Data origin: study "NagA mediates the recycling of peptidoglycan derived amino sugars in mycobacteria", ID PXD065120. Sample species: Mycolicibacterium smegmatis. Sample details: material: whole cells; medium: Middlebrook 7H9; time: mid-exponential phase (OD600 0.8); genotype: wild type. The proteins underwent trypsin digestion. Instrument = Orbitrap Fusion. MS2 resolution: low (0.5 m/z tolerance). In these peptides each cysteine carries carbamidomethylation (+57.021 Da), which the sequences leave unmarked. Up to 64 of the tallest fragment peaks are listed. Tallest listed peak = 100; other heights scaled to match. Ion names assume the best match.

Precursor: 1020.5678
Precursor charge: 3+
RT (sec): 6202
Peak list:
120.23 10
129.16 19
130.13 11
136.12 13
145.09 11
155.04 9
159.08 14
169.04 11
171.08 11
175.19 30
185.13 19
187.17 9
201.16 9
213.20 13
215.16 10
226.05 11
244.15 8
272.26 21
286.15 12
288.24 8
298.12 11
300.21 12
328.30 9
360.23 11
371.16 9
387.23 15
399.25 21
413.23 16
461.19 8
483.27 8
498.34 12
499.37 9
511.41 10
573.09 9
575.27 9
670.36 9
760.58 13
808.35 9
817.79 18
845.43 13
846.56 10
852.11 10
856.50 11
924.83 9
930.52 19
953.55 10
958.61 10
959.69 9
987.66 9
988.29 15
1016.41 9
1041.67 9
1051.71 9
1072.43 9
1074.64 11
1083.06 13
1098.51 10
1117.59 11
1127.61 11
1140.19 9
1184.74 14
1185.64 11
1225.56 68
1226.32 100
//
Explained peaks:
175.19 → y1
288.24 → y2
387.23 → y3
670.36 → y6
856.50 → y7
1225.56 → y23++
213.20 → b2
498.34 → b5
399.25 → a4
159.08 → Imm-W
Suggested sequence: LVVDALPVGSVLAVGLGKDRDEWPADVIR (0.90)
PTMs: none
Formula: C138H227N37O41
Calculated mass: 3058.6815 Da
Explained intensity: 22%
Bonds covered: 8 of 28
Organism: Mycolicibacterium smegmatis
Order not fixed by the main ion series: L1-V2, V3-A5, P7-E22, P24-D26